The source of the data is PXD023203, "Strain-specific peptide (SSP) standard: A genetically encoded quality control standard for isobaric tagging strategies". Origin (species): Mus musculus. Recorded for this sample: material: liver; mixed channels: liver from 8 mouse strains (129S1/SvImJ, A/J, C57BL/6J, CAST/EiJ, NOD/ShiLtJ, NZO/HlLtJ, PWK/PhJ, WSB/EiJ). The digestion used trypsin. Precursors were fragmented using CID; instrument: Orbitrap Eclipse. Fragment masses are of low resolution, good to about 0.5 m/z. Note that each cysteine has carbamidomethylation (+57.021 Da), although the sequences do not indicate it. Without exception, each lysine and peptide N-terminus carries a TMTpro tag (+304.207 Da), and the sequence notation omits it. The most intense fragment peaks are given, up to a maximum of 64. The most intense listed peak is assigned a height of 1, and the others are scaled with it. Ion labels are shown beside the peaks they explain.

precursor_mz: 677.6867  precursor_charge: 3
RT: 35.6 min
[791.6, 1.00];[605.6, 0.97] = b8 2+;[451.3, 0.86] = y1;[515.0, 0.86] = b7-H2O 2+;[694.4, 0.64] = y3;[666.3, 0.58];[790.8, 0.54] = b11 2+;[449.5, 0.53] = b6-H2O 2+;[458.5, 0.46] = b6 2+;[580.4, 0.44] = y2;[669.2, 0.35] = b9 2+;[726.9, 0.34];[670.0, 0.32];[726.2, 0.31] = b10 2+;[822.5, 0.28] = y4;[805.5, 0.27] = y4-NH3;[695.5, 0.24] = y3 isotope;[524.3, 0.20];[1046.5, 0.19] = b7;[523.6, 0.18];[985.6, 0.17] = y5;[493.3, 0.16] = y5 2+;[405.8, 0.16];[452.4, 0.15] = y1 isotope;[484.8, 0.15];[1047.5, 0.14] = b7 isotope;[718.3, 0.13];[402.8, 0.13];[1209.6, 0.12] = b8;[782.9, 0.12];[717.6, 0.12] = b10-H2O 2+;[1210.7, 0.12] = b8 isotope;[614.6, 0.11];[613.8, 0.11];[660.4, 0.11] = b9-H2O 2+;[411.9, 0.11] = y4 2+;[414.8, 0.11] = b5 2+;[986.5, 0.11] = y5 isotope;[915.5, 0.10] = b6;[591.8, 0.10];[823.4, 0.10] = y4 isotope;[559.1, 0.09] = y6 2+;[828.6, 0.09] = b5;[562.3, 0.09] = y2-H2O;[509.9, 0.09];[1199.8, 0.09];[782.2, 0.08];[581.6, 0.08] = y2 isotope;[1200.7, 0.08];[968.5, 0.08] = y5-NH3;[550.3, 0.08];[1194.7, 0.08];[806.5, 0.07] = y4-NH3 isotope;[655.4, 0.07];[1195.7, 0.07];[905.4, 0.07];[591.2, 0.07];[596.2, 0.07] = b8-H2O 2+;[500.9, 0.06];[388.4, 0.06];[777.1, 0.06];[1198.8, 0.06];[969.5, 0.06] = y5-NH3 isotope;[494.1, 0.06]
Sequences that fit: {"HIDSASMYQNEK": "99%"}
Chemical formula: C75[13C]14H141N19[15N]4O28S
Mass error: -0.3 ppm
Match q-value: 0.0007
Organism: Mus musculus
Residues the ladder does not order: H1-A5